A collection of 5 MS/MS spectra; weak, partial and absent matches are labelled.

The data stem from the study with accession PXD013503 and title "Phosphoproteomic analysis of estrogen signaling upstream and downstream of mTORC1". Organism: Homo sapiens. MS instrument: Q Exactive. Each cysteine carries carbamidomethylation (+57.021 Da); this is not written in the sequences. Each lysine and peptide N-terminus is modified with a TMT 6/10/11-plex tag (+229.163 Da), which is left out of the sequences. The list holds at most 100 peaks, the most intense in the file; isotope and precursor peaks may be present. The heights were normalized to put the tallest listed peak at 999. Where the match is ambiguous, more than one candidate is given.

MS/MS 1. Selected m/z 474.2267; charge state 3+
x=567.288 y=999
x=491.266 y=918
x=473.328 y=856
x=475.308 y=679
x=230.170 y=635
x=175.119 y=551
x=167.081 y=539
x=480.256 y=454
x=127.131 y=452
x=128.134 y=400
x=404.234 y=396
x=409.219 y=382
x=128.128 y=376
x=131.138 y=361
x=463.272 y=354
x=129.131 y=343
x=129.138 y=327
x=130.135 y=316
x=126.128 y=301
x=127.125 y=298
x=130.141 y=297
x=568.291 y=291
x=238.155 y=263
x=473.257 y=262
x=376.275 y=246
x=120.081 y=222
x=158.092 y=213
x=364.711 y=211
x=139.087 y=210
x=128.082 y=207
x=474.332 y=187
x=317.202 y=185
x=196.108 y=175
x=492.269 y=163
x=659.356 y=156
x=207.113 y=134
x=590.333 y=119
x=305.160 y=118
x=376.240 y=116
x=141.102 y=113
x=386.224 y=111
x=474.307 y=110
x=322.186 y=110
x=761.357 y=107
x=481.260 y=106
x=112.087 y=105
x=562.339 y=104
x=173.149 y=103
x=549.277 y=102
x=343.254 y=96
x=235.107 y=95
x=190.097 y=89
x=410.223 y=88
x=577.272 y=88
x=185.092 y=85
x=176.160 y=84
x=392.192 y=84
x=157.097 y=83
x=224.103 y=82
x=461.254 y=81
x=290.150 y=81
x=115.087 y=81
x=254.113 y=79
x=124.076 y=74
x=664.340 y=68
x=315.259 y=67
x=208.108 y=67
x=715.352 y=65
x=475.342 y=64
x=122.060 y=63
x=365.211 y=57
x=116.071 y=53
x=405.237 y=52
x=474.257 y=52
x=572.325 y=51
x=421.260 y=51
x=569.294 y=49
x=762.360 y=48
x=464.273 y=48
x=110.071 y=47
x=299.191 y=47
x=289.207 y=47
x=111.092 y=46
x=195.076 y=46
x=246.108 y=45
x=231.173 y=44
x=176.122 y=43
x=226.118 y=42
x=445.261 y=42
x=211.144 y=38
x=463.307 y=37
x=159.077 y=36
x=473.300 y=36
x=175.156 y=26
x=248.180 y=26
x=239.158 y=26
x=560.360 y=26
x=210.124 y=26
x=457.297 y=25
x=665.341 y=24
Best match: SSSVS[Phospho]PSASFR, probability 99%
Elemental formula: C54[13C]4H95N15[15N]O23P; Species: Homo sapiens
Matched peaks: imm R-NH3 = 112.09, imm F = 120.08, reporter = 126.13, reporter = 127.13, reporter = 127.13, reporter = 128.13, reporter = 128.13, reporter = 129.13, reporter = 129.14, reporter = 130.14, reporter = 130.14, reporter = 131.14, internal PS-CO = 157.10, y1-NH3+ = 158.09, internal SA = 159.08, internal PS-H2O = 167.08, y1+ = 175.12, y1+ iso1 = 176.12, internal PS = 185.09, y3-H2O++ = 196.11, internal SF-CO = 207.11, cleaved tag = 230.17, cleaved tag iso1 = 231.17, internal SF = 235.11, internal SAS = 246.11, a1+ = 289.21, y2-NH3+ = 305.16, b1+ = 317.20, y2+ = 322.19, a2+ = 376.24, b2-H2O+ = 386.22, y3-NH3+ = 392.19, b2+ = 404.23, b2+ iso1 = 405.24, y3+ = 409.22, y3+ iso1 = 410.22, a3+ = 463.27, a3+ iso1 = 464.27, y4+ = 480.26, y4+ iso1 = 481.26, b3+ = 491.27, b3+ iso1 = 492.27, y5-H2O+ = 549.28, a4+ = 562.34, y5+ = 567.29, y5+ iso1 = 568.29, y5+ iso2 = 569.29, b4-H2O+ = 572.33, b4+ = 590.33, b5-H3PO4+ = 659.36, y6+ = 664.34, y6+ iso1 = 665.34

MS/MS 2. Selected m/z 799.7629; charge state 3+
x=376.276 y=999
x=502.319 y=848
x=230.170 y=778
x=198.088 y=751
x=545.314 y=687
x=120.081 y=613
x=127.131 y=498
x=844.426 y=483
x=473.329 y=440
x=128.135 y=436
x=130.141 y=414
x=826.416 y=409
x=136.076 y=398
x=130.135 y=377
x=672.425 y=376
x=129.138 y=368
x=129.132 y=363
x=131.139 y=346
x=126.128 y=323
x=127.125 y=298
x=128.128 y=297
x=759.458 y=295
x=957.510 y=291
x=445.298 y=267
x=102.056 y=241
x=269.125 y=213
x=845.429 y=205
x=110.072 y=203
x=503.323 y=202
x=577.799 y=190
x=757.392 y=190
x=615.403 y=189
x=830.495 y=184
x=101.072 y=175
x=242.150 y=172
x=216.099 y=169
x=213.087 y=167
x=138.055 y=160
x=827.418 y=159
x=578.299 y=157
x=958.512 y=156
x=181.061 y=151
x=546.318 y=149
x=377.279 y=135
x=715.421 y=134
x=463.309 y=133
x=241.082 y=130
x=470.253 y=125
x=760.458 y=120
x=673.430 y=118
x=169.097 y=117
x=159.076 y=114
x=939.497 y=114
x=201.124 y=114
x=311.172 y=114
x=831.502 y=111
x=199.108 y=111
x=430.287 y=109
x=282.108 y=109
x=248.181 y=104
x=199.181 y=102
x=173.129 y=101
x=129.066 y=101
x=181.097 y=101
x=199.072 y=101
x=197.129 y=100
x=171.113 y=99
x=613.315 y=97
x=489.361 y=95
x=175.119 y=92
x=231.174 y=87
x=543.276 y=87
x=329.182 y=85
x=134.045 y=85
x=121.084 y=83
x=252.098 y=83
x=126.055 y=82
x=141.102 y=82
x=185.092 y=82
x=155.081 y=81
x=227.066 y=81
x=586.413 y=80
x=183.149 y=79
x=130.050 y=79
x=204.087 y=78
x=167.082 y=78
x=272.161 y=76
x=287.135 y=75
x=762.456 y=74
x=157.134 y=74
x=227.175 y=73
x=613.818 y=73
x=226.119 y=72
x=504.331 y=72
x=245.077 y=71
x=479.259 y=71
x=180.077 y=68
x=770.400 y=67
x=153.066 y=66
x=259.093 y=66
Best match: SIDPDSIQSALLASGLGS[Phospho]K, probability 99%
Elemental formula: C95[13C]8H176N23[15N]2O37P; Species: Homo sapiens
Matched peaks: imm Q = 101.07, reporter = 126.13, reporter = 127.13, reporter = 127.13, reporter = 128.13, reporter = 128.14, reporter = 129.13, reporter = 129.14, reporter = 130.14, reporter = 130.14, reporter = 131.14, internal ASG-H2O = 198.09, internal ASG = 216.10, cleaved tag = 230.17, cleaved tag iso1 = 231.17, internal QSA-H2O = 269.13, internal SAL = 272.16, internal QSA = 287.14, internal SIQ-H2O = 311.17, internal SIQ = 329.18, y1+ = 376.28, y1+ iso1 = 377.28, b2+ = 430.29, y2-H3PO4+ = 445.30, y3-H3PO4+ = 502.32, y3-H3PO4+ iso1 = 503.32, y3-H3PO4+ iso2 = 504.33, y2+ = 543.28, b3+ = 545.31, b3+ iso1 = 546.32, y4-H3PO4+ = 615.40, y5-H3PO4+ = 672.43, y5-H3PO4+ iso1 = 673.43, b5+ = 757.39, y6-H3PO4+ = 759.46, y6-H3PO4+ iso1 = 760.46, y5+ = 770.40, b6-H2O+ = 826.42, b6-H2O+ iso1 = 827.42, y7-H3PO4+ = 830.50, y7-H3PO4+ iso1 = 831.50, b6+ = 844.43, b6+ iso1 = 845.43, b7-H2O+ = 939.50, b7+ = 957.51, b7+ iso1 = 958.51

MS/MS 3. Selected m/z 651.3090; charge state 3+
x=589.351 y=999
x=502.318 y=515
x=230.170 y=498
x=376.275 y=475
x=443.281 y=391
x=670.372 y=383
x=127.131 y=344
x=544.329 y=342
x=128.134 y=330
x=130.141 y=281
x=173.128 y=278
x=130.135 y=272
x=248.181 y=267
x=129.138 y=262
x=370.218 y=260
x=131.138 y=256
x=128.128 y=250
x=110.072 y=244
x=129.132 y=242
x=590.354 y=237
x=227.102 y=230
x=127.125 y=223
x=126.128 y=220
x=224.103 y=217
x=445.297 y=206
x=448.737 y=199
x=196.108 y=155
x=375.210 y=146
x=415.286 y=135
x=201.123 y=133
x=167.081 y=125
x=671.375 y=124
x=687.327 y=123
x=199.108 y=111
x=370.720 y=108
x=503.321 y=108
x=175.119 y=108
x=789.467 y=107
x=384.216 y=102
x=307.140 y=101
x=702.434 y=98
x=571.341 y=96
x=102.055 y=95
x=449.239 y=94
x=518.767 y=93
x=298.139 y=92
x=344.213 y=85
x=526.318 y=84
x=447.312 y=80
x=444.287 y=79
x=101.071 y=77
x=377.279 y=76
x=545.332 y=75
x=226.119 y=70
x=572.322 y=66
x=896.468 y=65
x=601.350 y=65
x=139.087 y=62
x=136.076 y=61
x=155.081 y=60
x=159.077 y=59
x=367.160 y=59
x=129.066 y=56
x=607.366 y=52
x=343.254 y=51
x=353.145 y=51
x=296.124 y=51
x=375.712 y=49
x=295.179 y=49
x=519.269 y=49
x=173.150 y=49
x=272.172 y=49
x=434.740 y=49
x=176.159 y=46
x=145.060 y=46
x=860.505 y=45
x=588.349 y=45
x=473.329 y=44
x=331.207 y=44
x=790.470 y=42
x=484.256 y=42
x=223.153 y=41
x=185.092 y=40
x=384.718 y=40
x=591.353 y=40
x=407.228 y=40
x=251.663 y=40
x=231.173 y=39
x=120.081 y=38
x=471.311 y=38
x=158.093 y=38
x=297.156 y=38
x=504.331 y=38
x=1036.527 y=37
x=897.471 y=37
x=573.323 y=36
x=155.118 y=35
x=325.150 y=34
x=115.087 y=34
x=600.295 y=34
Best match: GGVTGS[Phospho]PEASISGS[Phospho]K, probability 99%
Elemental formula: C70[13C]8H134N18[15N]2O33P2; Species: Homo sapiens
Matched peaks: imm E = 102.06, reporter = 126.13, reporter = 127.13, reporter = 127.13, reporter = 128.13, reporter = 128.13, reporter = 129.13, reporter = 129.14, reporter = 130.14, reporter = 130.14, reporter = 131.14, internal SG = 145.06, internal TG = 159.08, internal VT-CO = 173.13, internal PE-CO = 199.11, internal VT = 201.12, y2-H3PO4++ = 223.15, internal PE = 227.10, cleaved tag = 230.17, cleaved tag iso1 = 231.17, y3-H3PO4++ = 251.66, y4-H3PO4++ = 295.18, internal PEA = 298.14, b2+ = 344.21, y1+ = 376.28, y1+ iso1 = 377.28, a3+ = 415.29, b3+ = 443.28, b3+ iso1 = 444.29, y2-H3PO4+ = 445.30, y3-H3PO4+ = 502.32, y3-H3PO4+ iso1 = 503.32, y3-H3PO4+ iso2 = 504.33, b4-H2O+ = 526.32, b4+ = 544.33, b4+ iso1 = 545.33, y4-H3PO4+ = 589.35, y4-H3PO4+ iso1 = 590.35, y4-H3PO4+ iso2 = 591.35, y3+ = 600.30, b5+ = 601.35, b6-H3PO4+ = 670.37, b6-H3PO4+ iso1 = 671.38, y4+ = 687.33, y5-H3PO4+ = 702.43, y6-H3PO4+ = 789.47, y6-H3PO4+ iso1 = 790.47, y7-H3PO4+ = 860.51, b8-H3PO4+ = 896.47, b8-H3PO4+ iso1 = 897.47

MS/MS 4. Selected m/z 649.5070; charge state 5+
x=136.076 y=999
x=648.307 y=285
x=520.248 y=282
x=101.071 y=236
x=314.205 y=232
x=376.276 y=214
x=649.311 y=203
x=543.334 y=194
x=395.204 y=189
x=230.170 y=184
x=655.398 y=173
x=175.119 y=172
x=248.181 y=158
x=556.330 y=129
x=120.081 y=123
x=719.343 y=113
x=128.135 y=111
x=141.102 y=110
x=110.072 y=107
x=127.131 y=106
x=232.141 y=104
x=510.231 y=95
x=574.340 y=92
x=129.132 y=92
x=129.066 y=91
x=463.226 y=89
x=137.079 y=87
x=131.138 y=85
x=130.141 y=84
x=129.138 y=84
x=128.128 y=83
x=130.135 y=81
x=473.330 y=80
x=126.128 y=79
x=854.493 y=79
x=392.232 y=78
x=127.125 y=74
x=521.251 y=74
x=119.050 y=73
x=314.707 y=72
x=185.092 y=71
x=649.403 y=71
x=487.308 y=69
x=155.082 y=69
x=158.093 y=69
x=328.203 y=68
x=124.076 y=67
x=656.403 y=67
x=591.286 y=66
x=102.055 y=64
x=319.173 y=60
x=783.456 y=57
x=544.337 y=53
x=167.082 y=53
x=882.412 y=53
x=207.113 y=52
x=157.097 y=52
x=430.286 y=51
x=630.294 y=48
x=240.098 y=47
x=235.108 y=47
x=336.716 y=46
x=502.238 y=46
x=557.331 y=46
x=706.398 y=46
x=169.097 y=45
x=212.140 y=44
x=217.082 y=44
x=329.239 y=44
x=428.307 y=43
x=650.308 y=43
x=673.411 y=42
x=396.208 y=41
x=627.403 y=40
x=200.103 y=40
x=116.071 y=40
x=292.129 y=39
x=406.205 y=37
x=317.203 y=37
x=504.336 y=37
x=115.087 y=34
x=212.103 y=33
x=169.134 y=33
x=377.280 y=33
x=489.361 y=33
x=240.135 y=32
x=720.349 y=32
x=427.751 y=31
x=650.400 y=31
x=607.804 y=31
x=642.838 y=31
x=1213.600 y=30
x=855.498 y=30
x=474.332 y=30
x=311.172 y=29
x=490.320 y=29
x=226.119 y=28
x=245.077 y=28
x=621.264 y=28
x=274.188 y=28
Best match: SLGSVQAPSYGARPVSS[Phospho]AAS[Phospho]VYAGAGGSGSR, probability 15% / SLGSVQAPSYGARPVS[Phospho]SAAS[Phospho]VYAGAGGSGSR, probability 15% / SLGSVQAPS[Phospho]YGARPVSSAAS[Phospho]VYAGAGGSGSR, probability 15% / SLGSVQAPS[Phospho]YGARPVSS[Phospho]AASVYAGAGGSGSR, probability 10%
The fragments leave the site open.
Matched peaks for the first candidate: imm Q = 101.07, reporter = 126.13, reporter = 127.13, reporter = 127.13, reporter = 128.13, reporter = 128.14, reporter = 129.13, reporter = 129.14, reporter = 130.14, reporter = 130.14, reporter = 131.14, imm Y = 136.08, imm Y iso1 = 137.08, y1-NH3+ = 158.09, y1+ = 175.12, internal AGA = 200.10, cleaved tag = 230.17, internal YGA = 292.13, b1+ = 317.20, y3+ = 319.17, y4+ = 406.21, b2+ = 430.29, y5+ = 463.23, b3+ = 487.31, y6-H2O+ = 502.24, y6+ = 520.25, y6+ iso1 = 521.25, b4-H2O+ = 556.33, b4-H2O+ iso1 = 557.33, b4+ = 574.34, y7+ = 591.29, y8-H2O+ = 630.29, b5-H2O+ = 655.40, b5-H2O+ iso1 = 656.40, b5+ = 673.41, y9+ = 719.34, y9+ iso1 = 720.35, b6-H2O+ = 783.46, b7-H2O+ = 854.49, b7-H2O+ iso1 = 855.50, y10+ = 882.41

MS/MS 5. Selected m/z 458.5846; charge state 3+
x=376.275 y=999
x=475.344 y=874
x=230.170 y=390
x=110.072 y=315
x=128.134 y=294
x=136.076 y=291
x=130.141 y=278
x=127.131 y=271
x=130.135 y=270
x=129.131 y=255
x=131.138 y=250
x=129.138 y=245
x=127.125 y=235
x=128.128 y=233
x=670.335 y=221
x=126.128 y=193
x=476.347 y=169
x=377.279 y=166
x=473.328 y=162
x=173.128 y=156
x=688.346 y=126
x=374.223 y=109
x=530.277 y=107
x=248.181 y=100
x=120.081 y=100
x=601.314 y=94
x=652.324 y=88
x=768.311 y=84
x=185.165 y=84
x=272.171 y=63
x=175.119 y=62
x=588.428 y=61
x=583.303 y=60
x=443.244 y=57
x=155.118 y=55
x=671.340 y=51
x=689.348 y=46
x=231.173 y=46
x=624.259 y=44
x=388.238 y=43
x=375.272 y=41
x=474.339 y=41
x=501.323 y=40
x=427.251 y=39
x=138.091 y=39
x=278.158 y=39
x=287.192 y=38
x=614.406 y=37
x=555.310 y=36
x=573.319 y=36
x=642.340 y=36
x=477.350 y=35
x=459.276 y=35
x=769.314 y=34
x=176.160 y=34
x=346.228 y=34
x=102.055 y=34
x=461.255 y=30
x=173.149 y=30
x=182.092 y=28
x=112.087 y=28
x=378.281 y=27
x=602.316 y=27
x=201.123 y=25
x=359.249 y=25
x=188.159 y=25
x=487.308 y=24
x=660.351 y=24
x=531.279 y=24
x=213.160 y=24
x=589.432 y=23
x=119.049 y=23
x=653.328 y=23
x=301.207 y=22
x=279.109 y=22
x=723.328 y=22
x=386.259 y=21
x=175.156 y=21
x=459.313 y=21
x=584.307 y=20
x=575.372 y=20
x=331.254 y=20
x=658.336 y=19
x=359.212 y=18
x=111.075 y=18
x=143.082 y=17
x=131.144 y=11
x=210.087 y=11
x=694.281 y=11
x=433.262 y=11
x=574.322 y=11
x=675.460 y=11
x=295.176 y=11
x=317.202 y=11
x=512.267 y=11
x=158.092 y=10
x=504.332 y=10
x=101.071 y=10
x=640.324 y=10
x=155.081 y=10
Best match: GSSS[Phospho]ASIVK, probability 85% / GSS[Phospho]SASIVK, probability 10%
The fragments leave the site open.
Elemental formula: C50[13C]8H103N12[15N]2O21P; Species: Homo sapiens
Matched peaks for the first candidate: reporter = 126.13, reporter = 127.13, reporter = 127.13, reporter = 128.13, reporter = 128.13, reporter = 129.13, reporter = 129.14, reporter = 130.14, reporter = 130.14, reporter = 131.14, reporter = 131.14, internal SI-CO = 173.13, internal IV-CO = 185.17, internal SI = 201.12, internal IV = 213.16, cleaved tag = 230.17, cleaved tag iso1 = 231.17, b1+ = 287.19, a2+ = 346.23, y1-NH3+ = 359.25, b2+ = 374.22, y1+ = 376.28, y1+ iso1 = 377.28, y1+ iso2 = 378.28, a3+ = 433.26, b3-H2O+ = 443.24, b3+ = 461.26, y2+ = 475.34, y2+ iso1 = 476.35, y2+ iso2 = 477.35, b4-H3PO4+ = 530.28, b4-H3PO4+ iso1 = 531.28, y3+ = 588.43, y3+ iso1 = 589.43, b5-H3PO4+ = 601.31, b5-H3PO4+ iso1 = 602.32, y4+ = 675.46, b6-H3PO4+ = 688.35, b6-H3PO4+ iso1 = 689.35, b6-H2O+ = 768.31, b6-H2O+ iso1 = 769.31